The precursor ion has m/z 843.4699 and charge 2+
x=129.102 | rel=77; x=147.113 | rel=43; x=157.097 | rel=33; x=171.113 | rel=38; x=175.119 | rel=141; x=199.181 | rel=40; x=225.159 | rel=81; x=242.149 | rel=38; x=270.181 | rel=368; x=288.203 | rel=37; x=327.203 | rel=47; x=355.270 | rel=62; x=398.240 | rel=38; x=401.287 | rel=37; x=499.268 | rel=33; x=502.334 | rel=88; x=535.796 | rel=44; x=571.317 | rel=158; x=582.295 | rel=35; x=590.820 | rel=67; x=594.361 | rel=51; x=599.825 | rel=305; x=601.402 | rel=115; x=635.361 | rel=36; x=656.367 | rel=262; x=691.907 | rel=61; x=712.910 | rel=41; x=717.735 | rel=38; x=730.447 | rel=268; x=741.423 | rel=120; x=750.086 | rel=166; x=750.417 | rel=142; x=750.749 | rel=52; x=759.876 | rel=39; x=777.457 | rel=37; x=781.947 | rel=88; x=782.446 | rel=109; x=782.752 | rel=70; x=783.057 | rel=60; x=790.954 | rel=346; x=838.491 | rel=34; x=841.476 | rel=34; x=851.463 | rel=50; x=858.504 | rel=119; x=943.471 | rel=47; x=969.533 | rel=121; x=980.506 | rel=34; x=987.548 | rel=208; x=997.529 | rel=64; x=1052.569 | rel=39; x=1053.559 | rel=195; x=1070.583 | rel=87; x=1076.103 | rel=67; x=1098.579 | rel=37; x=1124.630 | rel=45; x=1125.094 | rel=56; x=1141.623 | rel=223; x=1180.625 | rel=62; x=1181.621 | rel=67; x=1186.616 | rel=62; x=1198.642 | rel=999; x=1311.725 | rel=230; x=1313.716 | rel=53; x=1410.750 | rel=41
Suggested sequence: VGIIGAM[Carbamidomethyl]EQEVTLLR
Probability: 55%
Could also be: [Carbamidomethyl]-VGIIGAMEQEVTLLR 10%
Matched peaks (best match): a2 129.10, b2 157.10, y1 175.12, int. IGA 242.15, b3 270.18, y2 288.20, y3 401.29, y4 502.33, y5 601.40, y6 730.45, y7-NH3 841.48, y7 858.50, y8-H2O 969.53, y8 987.55

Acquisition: Cleaved with trypsin. These are HCD spectra acquired on Q Exactive HF.